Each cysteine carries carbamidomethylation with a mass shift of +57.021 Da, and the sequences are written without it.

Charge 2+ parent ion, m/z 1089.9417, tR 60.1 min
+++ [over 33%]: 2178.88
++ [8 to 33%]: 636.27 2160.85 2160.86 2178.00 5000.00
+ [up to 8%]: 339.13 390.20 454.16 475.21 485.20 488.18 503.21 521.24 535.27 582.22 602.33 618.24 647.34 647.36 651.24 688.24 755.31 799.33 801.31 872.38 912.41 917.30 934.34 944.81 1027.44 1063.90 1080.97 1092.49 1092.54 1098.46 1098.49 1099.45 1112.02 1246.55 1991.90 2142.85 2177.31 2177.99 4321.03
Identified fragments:
- y3, 390.20
- y4, 521.24
- y5, 636.27
- y6, 799.33
- y7, 912.41
- y8, 1027.44
- y9, 1098.49
- b5, 503.21
- b6, 618.24
- b9, 934.34
- b5-H2O, 485.20
- b7-NH3, 688.24
- b8-H2O, 801.31
- precursor, 2178.88
Matches: {"TGTENDSNDFADLYDMNEK": 0.99}
Mods: none; Precursor mass error: -0.3 ppm; Matched intensity: 56%; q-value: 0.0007

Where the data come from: Organism(s): Adineta vaga. Sample conditions: material: whole animal soluble protein extract. enzyme=trypsin. Mass spectrometer used: timsTOF Pro.